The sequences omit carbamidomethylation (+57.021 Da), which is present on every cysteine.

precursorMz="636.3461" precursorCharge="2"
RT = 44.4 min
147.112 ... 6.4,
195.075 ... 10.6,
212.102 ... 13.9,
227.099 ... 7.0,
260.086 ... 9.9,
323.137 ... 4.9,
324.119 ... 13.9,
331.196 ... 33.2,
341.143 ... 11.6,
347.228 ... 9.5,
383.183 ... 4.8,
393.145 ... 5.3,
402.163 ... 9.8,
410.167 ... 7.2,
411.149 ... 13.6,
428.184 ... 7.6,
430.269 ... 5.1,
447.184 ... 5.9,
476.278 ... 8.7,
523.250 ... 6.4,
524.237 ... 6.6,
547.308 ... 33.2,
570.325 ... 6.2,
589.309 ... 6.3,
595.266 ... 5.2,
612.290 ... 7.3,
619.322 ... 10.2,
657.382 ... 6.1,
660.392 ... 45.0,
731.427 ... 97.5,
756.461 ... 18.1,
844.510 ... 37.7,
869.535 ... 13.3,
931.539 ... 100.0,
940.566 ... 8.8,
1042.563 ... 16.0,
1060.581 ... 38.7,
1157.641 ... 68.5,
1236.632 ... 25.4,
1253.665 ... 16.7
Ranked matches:
1. NPESLALAESIK - high, 99%
PTMs: none
Molecular formula: C55H94N14O20
Monoisotopic mass: 1270.6769 Da
Precursor mass error: +0.6 ppm
Share of listed intensity explained: 77%
Observed mass: 1270.678 Da
Ions assigned: 147.112 y1 | 347.228 y3 | 476.278 y4 | 547.308 y5 | 660.392 y6 | 731.427 y7 | 844.510 y8 | 931.539 y9 | 1060.581 y10 | 1157.641 y11 | 212.102 b2 | 341.143 b3 | 428.184 b4 | 612.290 b6 | 1042.563 y10-H2O | 570.325 y11-H2O²⁺ | 195.075 b2-NH3 | 323.137 b3-H2O | 324.119 b3-NH3 | 410.167 b4-H2O | 411.149 b4-NH3 | 523.250 b5-H2O | 524.237 b5-NH3 | 595.266 b6-NH3 | 227.099 internal PE

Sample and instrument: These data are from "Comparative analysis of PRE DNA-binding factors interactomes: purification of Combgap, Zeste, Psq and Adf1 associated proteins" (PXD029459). Material from Drosophila melanogaster was analysed. Conditions of this sample: strain: S2 cells; material: nuclear extract; extract: immunoprecipitation eluate. Cleavage enzyme: trypsin. Run on Orbitrap Fusion Lumos.